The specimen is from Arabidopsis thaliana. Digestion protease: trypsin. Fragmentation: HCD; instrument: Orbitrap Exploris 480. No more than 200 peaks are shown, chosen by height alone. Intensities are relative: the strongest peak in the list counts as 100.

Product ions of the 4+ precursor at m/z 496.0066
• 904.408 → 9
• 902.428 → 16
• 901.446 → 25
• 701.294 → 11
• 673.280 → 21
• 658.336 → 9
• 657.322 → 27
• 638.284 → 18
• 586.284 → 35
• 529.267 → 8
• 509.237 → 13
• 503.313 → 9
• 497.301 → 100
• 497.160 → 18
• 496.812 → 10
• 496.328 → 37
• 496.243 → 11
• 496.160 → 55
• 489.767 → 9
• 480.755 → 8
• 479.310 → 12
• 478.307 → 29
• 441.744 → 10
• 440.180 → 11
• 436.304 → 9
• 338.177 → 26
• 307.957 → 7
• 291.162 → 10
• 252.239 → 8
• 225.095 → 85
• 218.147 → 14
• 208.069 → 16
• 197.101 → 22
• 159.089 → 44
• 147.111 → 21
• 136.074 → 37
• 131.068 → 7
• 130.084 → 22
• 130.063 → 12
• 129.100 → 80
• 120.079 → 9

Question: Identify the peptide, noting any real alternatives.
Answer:
- SHLGNEWKKPFAGSSHAK (confident)

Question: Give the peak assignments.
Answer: 225.095 (b2), 129.100 (y1-H2O), 159.089 (W immonium), 586.284 (y6), 657.322 (y7), 338.177 (b3), 901.446 (y9), 130.084 (y1-NH3), 197.101 (a2), 147.111 (y1), 638.284 (b6), 218.147 (y2), 509.237 (b5), 120.079 (F immonium), 529.267 (y5)